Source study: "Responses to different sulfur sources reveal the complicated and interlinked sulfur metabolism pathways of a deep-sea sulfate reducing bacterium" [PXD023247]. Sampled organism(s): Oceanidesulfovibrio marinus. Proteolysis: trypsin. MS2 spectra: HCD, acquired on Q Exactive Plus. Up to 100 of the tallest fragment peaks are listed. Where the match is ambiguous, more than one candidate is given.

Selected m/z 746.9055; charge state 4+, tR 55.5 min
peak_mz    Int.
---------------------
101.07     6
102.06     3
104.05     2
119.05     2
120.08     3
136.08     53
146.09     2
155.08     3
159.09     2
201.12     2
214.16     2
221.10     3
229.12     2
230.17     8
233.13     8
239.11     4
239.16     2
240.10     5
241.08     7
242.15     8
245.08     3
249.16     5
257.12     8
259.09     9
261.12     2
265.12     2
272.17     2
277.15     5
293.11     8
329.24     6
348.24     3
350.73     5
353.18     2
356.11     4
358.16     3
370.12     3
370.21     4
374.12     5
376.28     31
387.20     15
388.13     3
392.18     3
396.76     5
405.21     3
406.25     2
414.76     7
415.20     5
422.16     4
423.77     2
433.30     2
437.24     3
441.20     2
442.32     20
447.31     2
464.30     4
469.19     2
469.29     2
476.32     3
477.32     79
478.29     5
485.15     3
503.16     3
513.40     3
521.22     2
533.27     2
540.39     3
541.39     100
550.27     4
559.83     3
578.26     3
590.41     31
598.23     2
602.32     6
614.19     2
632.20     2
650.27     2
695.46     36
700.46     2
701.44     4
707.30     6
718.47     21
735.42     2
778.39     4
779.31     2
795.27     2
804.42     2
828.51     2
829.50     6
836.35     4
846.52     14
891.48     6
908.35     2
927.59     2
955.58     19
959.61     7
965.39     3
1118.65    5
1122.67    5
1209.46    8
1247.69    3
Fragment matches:
101.07,Imm-Q
102.06,Imm-E
136.08,Imm-Y
155.08,internal PG
201.12,internal DI-CO
214.16,internal IQ-CO
229.12,internal DI
230.17,tag ion
233.13,internal PY-CO
239.16,y2^2
241.08,internal EE-H2O
242.15,internal IQ
245.08,internal ED
249.16,internal IY-CO
257.12,internal QQ
259.09,internal EE
261.12,internal PY
265.12,internal YE-CO
277.15,internal IY
293.11,internal YE
329.24,b1
350.73,y4-H2O^2
356.11,internal EED-H2O
358.16,internal EDI
370.12,internal EEE-H2O
370.21,internal IQQ
374.12,internal EED
376.28,y1
388.13,internal EEE
392.18,internal DIY
405.21,internal YIQ
414.76,y5-H2O^2
415.20,internal PGPY
422.16,internal YEE
423.77,y5^2
442.32,b2
477.32,y2
503.16,internal EEED
513.40,a3
521.22,internal EDIY
533.27,internal YIQQ
541.39,b3
578.26,internal PGPYY
590.41,y3
695.46,b5
700.46,y4-H2O
701.44,y4-NH3
707.30,internal PGPYYE
718.47,y4
828.51,y5-H2O
829.50,y5-NH3
846.52,y5
927.59,a7
955.58,b7
959.61,y6
1118.65,b8
1122.67,y7
1247.69,b9
Leading candidate: [TMT6plex]-VLVPGPYYEEEEDIYIQQITK[TMT6plex] (confident)
Mods: a TMT 6/10/11-plex tag on the N-terminus and a TMT 6/10/11-plex tag on K21
Theoretical neutral mass: 2983.5836 Da
Precursor error: +3.1 ppm
Bond coverage: 14 of 20
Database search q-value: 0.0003
Protein match: DUF4198 domain-containing protein (DQK91_18590, A0A6P1ZCS2)
Position in protein: 116-136
Protein's organism: Oceanidesulfovibrio marinus
Specificity: one end was not made by the enzyme
Residues the ladder does not order: P4-G5, P6-Y7, E10-I14